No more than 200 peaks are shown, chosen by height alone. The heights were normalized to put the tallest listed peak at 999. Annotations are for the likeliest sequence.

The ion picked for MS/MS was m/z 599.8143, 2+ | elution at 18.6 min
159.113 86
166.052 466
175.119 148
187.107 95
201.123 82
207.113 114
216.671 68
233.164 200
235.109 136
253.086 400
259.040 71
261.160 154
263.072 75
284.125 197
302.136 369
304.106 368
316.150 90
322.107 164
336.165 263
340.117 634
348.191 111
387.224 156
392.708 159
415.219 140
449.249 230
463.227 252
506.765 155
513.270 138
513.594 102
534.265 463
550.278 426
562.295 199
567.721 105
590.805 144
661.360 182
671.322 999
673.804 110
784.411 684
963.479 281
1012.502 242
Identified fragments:
y1 +R: 175.12
y6: 671.32
y6^2: 336.17
y7 +I: 784.41
y7^2: 392.71
y8^2 +I: 449.25
y9 +D: 1012.50
y9^2: 506.77
b2 +SV: 187.11
b3 +D: 302.14
b4 +I: 415.22
b3-H2O: 284.13
a2: 159.11
a4: 387.22
prec-H2O^2: 590.81
First choice: SVDIINPNGNR (prob. 0.98)
PTMs: none
Chemical formula: C49H83N17O18
Share of listed intensity explained: 43%
Backbone bonds with an ion: 5 of 10

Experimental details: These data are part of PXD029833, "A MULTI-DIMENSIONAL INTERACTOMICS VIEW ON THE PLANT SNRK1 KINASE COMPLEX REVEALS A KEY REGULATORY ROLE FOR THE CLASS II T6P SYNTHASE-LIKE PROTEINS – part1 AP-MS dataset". Species: Arabidopsis thaliana. Digestion of the proteins employed trypsin.